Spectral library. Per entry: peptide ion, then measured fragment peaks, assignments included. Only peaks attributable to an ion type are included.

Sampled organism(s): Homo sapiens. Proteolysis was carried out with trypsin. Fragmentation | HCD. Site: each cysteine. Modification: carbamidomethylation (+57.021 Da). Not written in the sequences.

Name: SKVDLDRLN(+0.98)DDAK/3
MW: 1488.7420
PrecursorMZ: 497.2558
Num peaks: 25
129.102 999 y1-H2O+
130.086 86 y1-NH3+
147.113 133 y1+
198.124 58 b2-H2O+
199.109 27 b2-NH3+
200.139 54 y2-H2O+
201.124 37 y2-NH3+
216.134 210 b2+
218.150 449 y2+
297.192 48 b3-H2O+
315.203 79 b3+
333.177 64 y3+
416.714 33 y7++
430.231 23 b4+
448.204 71 y4+
468.241 38 y12+++
468.580 40 y12+++ M+1
474.228 23 y8++
500.248 23 int. DLDR
521.779 36 b9++
530.767 111 y9++
563.232 47 y5+
588.281 233 y10++
636.809 115 b11++
637.815 540 y11++
Match confidence: firm